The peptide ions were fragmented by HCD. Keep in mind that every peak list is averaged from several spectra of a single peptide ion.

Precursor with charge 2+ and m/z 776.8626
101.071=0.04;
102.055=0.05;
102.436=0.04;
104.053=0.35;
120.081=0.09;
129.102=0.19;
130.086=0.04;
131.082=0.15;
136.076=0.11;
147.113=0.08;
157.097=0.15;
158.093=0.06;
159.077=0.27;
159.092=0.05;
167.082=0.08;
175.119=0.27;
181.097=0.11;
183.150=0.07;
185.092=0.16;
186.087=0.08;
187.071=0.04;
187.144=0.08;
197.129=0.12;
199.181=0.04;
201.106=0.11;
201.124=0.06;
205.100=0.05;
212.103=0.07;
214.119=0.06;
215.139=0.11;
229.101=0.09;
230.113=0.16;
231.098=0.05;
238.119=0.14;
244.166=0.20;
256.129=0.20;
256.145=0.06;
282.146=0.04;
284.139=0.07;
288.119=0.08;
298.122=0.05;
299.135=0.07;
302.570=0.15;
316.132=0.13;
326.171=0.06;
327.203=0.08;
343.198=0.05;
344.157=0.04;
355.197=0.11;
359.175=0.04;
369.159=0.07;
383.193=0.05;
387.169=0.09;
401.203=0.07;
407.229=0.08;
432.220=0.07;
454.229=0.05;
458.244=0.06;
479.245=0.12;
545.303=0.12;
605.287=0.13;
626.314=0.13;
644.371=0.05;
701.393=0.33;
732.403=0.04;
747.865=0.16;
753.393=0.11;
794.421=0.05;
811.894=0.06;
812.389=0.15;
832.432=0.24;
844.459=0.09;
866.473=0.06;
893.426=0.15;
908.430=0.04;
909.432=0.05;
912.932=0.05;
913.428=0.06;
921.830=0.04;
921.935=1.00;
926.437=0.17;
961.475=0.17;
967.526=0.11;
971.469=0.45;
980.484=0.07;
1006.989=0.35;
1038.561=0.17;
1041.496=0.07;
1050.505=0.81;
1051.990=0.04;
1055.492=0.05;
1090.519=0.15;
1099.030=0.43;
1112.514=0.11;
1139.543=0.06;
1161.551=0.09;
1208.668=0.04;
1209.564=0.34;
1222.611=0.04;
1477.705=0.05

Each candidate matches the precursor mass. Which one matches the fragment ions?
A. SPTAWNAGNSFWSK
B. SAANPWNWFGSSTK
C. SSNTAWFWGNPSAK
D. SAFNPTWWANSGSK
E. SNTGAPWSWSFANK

B fits best.

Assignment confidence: near certain, 99%
Annotated peaks: y_1 at 147.113 | y_5 at 479.245 | y_6 at 626.314 | y_7 at 812.389 | y_8 at 926.437 | y_9 at 1112.514 | y_10 at 1209.564 | y_10++ at 605.287 | b_2 at 159.077 | b_3 at 230.113 | b_4 at 344.157 | y_1-H2O at 129.102 | y_1-NH3 at 130.086 | y_8-H2O at 908.430 | b_3-H2O at 212.103 | a_2 at 131.082 | imm F at 120.081 | imm W at 159.092 | y_8-H2O 13C at 909.432